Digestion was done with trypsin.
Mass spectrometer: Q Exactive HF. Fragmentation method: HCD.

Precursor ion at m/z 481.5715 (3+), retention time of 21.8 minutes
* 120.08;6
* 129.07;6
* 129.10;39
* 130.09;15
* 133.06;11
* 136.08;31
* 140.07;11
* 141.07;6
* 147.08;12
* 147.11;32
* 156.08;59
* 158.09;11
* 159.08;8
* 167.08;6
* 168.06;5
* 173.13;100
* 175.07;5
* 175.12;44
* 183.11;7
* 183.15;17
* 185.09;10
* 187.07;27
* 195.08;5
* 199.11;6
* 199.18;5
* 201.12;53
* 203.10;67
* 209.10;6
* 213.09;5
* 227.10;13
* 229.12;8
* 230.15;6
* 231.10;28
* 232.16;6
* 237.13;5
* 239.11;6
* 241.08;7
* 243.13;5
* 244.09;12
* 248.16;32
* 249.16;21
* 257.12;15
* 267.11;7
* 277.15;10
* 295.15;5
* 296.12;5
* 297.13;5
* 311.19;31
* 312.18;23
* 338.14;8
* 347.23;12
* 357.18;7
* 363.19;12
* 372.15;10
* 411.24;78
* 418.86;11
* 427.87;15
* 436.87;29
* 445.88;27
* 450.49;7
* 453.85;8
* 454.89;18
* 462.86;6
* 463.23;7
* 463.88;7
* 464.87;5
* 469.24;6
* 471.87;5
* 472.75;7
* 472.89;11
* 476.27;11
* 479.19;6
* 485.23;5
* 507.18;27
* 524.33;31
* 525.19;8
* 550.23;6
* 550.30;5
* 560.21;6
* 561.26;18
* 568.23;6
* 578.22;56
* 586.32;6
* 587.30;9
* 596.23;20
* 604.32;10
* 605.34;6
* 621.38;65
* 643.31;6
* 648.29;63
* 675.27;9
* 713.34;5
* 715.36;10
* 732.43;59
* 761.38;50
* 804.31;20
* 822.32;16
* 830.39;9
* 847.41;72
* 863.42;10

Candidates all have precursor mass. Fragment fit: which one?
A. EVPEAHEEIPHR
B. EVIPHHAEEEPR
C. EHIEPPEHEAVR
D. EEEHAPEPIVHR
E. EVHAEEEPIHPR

The answer is D. How many b and y ions match? 3 for A, 2 for B, 3 for C, 9 for D and 2 for E.

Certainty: very high
Explained peaks:
175.12	y1
312.18	y2
411.24	y3
524.33	y4
621.38	y5
311.19	y5^2+
525.19	b4
596.23	b5
822.32	b7
158.09	y1-NH3
295.15	y2-NH3
241.08	b2-H2O
507.18	b4-H2O
578.22	b5-H2O
675.27	b6-H2O
338.14	b6-H2O^2+
804.31	b7-H2O
231.10	a2
568.23	a5